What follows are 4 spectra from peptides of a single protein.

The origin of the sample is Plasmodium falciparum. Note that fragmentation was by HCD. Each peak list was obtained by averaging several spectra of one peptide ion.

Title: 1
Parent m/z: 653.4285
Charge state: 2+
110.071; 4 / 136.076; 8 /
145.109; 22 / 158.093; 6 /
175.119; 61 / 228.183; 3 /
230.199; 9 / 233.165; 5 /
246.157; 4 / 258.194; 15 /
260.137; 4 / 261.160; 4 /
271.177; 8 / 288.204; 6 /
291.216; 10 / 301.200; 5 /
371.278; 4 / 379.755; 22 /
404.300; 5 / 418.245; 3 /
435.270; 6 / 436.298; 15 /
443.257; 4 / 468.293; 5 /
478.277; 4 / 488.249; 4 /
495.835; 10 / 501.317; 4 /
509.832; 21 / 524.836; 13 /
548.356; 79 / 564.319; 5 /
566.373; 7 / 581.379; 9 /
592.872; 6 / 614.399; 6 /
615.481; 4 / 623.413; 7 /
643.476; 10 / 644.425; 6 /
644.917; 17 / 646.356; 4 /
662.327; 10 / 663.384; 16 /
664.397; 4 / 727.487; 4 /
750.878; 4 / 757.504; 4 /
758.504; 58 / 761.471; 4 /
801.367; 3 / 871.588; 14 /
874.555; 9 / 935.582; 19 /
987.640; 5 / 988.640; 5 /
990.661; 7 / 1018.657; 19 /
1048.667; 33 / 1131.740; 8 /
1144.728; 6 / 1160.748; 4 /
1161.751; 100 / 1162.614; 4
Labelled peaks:
- 175.119: y1
- 288.204: y2
- 435.270: y3
- 548.356: y4
- 663.384: y5
- 935.582: y6
- 468.293: y6++
- 1048.667: y7
- 524.836: y7++
- 258.194: b1
- 371.278: b2
- 643.476: b3
- 758.504: b4
- 379.755: b4++
- 871.588: b5
- 436.298: b5++
- 1018.657: b6
- 509.832: b6++
- 1131.740: b7
- 566.373: b7++
- 158.093: y1-NH3
- 271.177: y2-NH3
- 418.245: y3-NH3
- 646.356: y5-NH3
- 501.317: b6-NH3++
- 230.199: a1
- 615.481: a3
- 990.661: a6
- 644.425: precursor-H2O++
- 644.917: precursor-NH3++
- 233.165: internal-LF-CO
- 261.160: internal-LF
- 614.399: internal-LK[iTRAQ4plex]DL
- 145.109: tag ion
- 664.397: y5 M+1
Putative IDs:
1) [iTRAQ4plex]-LLK[iTRAQ4plex]DLFIR, 0.99

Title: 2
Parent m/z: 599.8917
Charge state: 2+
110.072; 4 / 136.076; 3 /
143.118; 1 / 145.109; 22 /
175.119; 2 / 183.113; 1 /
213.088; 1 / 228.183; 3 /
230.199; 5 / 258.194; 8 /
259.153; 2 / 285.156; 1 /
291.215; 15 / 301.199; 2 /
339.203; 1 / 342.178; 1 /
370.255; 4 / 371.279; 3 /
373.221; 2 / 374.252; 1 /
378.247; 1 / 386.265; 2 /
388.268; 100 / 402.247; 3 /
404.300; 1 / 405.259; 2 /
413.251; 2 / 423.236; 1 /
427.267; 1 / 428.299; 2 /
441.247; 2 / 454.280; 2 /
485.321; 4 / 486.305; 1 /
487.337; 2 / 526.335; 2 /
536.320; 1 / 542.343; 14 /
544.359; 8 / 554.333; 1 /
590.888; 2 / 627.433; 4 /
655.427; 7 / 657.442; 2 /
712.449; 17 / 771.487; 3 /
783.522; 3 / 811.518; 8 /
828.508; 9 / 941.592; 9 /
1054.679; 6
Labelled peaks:
- 291.215: y1
- 388.268: y2
- 487.337: y3
- 544.359: y4
- 657.442: y5
- 771.487: y7
- 828.508: y8
- 941.592: y9
- 258.194: b1
- 371.279: b2
- 428.299: b3
- 485.321: b4
- 542.343: b5
- 655.427: b6
- 712.449: b7
- 811.518: b8
- 370.255: y2-H2O
- 230.199: a1
- 627.433: a6
- 783.522: a8
- 590.888: precursor-H2O++
- 285.156: internal-LGGG
- 145.109: tag ion
Putative IDs:
1) [iTRAQ4plex]-ILGGGIGVPK[iTRAQ4plex], 0.99

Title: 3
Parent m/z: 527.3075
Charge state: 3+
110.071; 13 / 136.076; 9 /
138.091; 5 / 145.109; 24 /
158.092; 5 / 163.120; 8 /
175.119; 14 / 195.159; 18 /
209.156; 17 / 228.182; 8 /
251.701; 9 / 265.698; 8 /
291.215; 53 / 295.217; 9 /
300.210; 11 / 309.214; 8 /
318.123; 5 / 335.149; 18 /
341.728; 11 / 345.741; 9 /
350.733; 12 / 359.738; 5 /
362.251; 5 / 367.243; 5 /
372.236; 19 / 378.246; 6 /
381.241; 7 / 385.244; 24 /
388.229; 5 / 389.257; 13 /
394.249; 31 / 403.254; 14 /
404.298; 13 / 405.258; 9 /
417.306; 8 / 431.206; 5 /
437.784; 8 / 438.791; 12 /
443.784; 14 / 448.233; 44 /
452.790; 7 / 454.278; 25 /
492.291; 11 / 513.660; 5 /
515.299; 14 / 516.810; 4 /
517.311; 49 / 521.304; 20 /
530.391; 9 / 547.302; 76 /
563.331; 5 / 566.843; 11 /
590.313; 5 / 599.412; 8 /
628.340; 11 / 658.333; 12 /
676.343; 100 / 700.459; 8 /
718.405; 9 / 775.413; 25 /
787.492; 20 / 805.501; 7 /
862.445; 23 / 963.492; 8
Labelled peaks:
- 175.119: y1
- 335.149: y2
- 448.233: y3
- 547.302: y4
- 676.343: y5
- 775.413: y6
- 862.445: y7
- 963.492: y8
- 417.306: b1
- 209.156: b1++
- 530.391: b2
- 265.698: b2++
- 309.214: b3++
- 359.738: b4++
- 805.501: b5
- 403.254: b5++
- 452.790: b6++
- 517.311: b7++
- 566.843: b8++
- 158.092: y1-NH3
- 318.123: y2-NH3
- 431.206: y3-NH3
- 658.333: y5-H2O
- 599.412: b3-H2O
- 300.210: b3-H2O++
- 700.459: b4-H2O
- 350.733: b4-H2O++
- 787.492: b5-H2O
- 394.249: b5-H2O++
- 443.784: b6-H2O++
- 521.304: precursor-H2O+++
- 145.109: tag ion
Putative IDs:
1) [iTRAQ4plex]-K[iTRAQ4plex]ISTSVEVLC[Carbamidomethyl]R, 0.99

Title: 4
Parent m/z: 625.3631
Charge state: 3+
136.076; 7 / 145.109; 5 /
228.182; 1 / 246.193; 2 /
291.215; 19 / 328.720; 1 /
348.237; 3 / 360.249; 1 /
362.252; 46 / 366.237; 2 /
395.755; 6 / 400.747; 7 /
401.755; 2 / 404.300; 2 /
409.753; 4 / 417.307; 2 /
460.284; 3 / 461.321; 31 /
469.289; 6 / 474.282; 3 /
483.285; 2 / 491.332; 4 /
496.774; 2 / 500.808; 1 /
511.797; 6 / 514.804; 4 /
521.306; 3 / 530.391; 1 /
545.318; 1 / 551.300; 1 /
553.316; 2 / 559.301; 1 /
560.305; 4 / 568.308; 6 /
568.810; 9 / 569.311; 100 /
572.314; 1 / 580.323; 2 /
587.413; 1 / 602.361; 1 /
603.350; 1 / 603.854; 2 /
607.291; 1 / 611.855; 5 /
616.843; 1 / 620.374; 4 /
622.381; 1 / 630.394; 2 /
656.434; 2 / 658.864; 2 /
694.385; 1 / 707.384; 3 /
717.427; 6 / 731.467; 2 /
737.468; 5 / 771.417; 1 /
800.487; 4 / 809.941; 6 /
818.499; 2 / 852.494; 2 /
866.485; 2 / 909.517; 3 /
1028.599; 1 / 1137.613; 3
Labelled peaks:
- 291.215: y1
- 362.252: y2
- 461.321: y3
- 737.468: y5
- 852.494: y6
- 909.517: y7
- 572.314: y9++
- 417.307: b1
- 530.391: b2
- 587.413: b3
- 731.467: b5
- 366.237: b5++
- 818.499: b6
- 409.753: b6++
- 483.285: b7++
- 511.797: b8++
- 1137.613: b9
- 569.311: b9++
- 707.384: b11++
- 656.434: b4-H2O
- 328.720: b4-H2O++
- 800.487: b6-H2O
- 400.747: b6-H2O++
- 474.282: b7-H2O++
- 560.305: b9-H2O++
- 616.843: b10-H2O++
- 136.076: Y immonium
- 145.109: tag ion
Putative IDs:
1) [iTRAQ4plex]-K[iTRAQ4plex]LGSGSFGDIYVAK[iTRAQ4plex], 0.99

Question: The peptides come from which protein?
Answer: Casein kinase I (CK1, Q8IHZ9).

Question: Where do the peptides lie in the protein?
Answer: KLGSGSFGDIYVAK (14-27), ILGGGIGVPK (58-67), KISTSVEVLCR (232-242), LLKDLFIR (272-279).

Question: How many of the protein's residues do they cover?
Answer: The protein has 324 residues and they cover 43 of them (13%).